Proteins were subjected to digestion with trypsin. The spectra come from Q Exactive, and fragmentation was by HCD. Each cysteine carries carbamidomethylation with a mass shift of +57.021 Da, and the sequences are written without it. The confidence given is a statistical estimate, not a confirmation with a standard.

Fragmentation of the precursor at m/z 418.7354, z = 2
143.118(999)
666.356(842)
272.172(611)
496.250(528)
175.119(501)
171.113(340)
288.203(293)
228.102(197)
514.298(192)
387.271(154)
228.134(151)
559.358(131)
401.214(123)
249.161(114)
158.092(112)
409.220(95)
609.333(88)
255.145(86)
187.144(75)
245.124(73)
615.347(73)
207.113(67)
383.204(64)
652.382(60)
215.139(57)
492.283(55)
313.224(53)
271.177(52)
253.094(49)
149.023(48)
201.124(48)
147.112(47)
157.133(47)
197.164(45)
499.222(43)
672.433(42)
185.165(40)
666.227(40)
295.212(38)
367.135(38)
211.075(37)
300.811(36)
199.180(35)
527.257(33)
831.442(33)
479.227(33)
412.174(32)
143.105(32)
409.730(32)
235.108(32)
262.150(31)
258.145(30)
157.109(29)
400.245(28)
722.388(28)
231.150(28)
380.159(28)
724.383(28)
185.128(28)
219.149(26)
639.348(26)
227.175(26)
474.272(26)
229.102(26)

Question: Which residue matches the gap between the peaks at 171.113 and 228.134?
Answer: A gap of 57.021 fits glycine (G), residue mass 57.021.

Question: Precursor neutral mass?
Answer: Neutral mass: 835.456 Da; formula: (m/z − 1.00728) × 2.

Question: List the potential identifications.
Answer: GLGISFSR
ID confidence: confident, 99%

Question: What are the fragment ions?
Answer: 175.119 -> y1, 262.150 -> y2, 409.220 -> y3, 496.250 -> y4, 609.333 -> y5, 666.356 -> y6, 171.113 -> b2, 228.134 -> b3, 157.109 -> y1-H2O, 158.092 -> y1-NH3, 245.124 -> y2-NH3, 479.227 -> y4-NH3, 143.118 -> a2, 409.730 -> p-H2O++, 201.124 -> int IS, 207.113 -> int SF-CO, 235.108 -> int SF, 258.145 -> int GIS
Probably co-isolated: KIYSFTLEPR (3+, m/z 418.57): 272.172 -> y2, 401.214 -> y3, 492.283 -> b4, 514.298 -> y4, 615.347 -> y5, 639.348 -> b5